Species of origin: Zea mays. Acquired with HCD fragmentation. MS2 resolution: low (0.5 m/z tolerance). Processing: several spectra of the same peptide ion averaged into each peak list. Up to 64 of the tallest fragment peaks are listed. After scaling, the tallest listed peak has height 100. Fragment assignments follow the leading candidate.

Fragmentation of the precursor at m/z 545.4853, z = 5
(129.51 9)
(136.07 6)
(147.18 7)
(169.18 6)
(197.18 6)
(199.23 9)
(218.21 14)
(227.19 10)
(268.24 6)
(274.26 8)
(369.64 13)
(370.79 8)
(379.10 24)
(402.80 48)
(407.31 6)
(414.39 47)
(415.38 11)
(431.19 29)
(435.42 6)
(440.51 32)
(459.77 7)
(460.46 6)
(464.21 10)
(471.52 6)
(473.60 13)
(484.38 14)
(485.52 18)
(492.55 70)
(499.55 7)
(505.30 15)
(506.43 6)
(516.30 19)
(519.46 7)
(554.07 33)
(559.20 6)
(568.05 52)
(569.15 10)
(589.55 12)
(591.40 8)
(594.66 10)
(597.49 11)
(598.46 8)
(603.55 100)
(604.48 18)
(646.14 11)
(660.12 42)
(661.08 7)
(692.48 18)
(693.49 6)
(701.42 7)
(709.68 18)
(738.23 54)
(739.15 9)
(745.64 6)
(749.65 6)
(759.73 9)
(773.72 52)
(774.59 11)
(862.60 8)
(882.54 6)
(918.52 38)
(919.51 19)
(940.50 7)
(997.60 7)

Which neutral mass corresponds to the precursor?
2722.390 Da, found by subtracting 1.00728 from the m/z and multiplying the difference by 5.

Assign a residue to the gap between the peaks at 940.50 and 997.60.
The gap amounts to 57.10; the matching residue is glycine (G) at residue mass 57.02.

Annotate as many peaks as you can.
mz,ion
147.18,y1+
218.21,y2+
414.39,y4+
415.38,y4+ isotope
435.42,b7++
440.51,b4+ or b12+++
459.77,y8++
473.60,b13+++
492.55,b14+++
499.55,b9++
516.30,b15+++
554.07,b16+++
568.05,b10++
603.55,b5+ or b11++
660.12,b12++
692.48,y6+
693.49,y6+ isotope
709.68,b13++
738.23,b14++
773.72,b15++
918.52,y8+
919.51,y8+ isotope
940.50,b8+
997.60,b9+

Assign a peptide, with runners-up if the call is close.
RLVAYHEAGHALVGALM(ox)PEYDPVAK
Reliability: 0.99

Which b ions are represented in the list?
b7, b8, b9, b10, b12, b13, b14, b15 and b16.

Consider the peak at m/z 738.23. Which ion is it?
Ion: b14++. m/z: 738.23. Corresponds to the first 14 residues (RLVAYHEAGHALVG), charge 2+.

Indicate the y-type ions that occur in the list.
y1, y2, y4, y6 and y8.